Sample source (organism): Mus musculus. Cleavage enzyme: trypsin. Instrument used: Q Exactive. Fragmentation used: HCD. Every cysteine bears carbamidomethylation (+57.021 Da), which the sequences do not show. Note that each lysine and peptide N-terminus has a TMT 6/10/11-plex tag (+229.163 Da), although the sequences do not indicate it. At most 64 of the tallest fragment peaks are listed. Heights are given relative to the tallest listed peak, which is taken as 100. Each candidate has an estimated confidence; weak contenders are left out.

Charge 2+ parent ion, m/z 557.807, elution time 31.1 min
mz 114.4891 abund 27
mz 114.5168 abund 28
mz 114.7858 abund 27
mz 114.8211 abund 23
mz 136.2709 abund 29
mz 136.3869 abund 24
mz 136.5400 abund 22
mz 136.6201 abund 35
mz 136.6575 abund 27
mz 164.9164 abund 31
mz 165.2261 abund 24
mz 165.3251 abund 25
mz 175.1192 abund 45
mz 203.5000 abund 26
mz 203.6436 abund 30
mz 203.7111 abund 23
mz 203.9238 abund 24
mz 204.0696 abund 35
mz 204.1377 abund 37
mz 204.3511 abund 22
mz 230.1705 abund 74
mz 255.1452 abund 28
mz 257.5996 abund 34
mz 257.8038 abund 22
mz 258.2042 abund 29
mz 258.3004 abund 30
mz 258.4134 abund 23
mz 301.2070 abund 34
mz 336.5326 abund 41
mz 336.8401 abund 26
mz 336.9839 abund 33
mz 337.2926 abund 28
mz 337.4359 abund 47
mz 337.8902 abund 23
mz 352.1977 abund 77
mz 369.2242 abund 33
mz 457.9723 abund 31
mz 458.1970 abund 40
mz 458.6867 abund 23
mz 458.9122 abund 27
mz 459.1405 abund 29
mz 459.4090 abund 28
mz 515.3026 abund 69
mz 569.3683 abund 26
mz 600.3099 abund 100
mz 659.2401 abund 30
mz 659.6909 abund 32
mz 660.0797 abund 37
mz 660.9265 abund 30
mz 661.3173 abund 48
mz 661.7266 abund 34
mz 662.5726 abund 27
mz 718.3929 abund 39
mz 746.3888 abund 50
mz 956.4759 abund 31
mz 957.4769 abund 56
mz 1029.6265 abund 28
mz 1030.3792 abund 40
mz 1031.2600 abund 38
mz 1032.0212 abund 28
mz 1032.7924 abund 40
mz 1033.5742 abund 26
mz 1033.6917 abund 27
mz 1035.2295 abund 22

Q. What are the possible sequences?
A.
* AVDSGSPPR, 0.95

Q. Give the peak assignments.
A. y1 at 175.1192, cleaved tag at 230.1705, y2-NH3 at 255.1452, b1 at 301.2070, y3-NH3 at 352.1977, y3 at 369.2242, b3 at 515.3026, y6 at 600.3099, a6 at 718.3929, b6 at 746.3888

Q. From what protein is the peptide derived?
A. FAT atypical cadherin 1 (Fat1, A0A1L1SQU7), residues 2700 to 2708.

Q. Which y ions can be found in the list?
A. y1, y3 and y6.